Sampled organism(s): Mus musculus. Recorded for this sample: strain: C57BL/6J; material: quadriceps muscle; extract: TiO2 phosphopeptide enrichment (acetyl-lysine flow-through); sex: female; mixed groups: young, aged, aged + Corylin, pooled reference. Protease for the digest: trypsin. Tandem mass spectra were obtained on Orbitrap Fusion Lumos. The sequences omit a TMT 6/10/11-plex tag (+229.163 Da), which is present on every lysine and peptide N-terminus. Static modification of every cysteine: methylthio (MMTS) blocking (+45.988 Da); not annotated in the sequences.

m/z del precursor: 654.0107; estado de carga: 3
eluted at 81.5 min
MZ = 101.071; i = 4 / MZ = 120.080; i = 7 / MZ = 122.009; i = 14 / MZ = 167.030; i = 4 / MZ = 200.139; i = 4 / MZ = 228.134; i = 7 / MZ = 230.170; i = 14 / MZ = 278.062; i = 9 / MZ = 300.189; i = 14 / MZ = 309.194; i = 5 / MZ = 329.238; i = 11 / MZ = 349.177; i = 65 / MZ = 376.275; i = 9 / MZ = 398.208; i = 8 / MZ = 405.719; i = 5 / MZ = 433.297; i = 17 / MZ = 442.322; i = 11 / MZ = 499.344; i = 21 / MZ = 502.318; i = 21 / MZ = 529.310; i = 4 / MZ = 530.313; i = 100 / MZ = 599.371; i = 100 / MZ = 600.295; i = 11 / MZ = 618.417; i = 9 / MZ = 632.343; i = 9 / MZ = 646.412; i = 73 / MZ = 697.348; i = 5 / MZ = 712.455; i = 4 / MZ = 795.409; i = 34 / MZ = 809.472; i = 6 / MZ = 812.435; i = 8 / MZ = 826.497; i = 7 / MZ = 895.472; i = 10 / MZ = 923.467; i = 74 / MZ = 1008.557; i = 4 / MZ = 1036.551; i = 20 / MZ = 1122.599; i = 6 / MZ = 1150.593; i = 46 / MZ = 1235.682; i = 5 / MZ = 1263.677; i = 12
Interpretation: VLGFCQLNLPS(ph)GK
P(correct): 99%
PTMs: phosphorylation on S11
Calculated mass: 1959.0129 Da
Error: -1.3 ppm
Matched intensity: 80%
Bond coverage: 12 of 12
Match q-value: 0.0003
Protein match: Sodium/potassium-transporting ATPase subunit alpha-2 (Atp1a2, Q6PIE5)
Residues: 549-561
Organism: Mus musculus
Observed mass: 1959.010 Da
Peak assignments:
376.28,y1
433.30,y2
600.30,y3
697.35,y4
349.18,y4^2
405.72,y5^2
329.24,b1
442.32,b2
499.34,b3
646.41,b4
795.41,b5
923.47,b6
1036.55,b7
1150.59,b8
1263.68,b9
502.32,y3-H3PO4
599.37,y4-H3PO4
300.19,y4-H3PO4^2
712.46,y5-H3PO4
826.50,y6-H3PO4
618.42,a4
895.47,a6
1008.56,a7
1122.60,a8
1235.68,a9
200.14,LN-CO internal
228.13,LN internal
278.06,CQ internal
101.07,imm Q
120.08,imm F
230.17,tag ion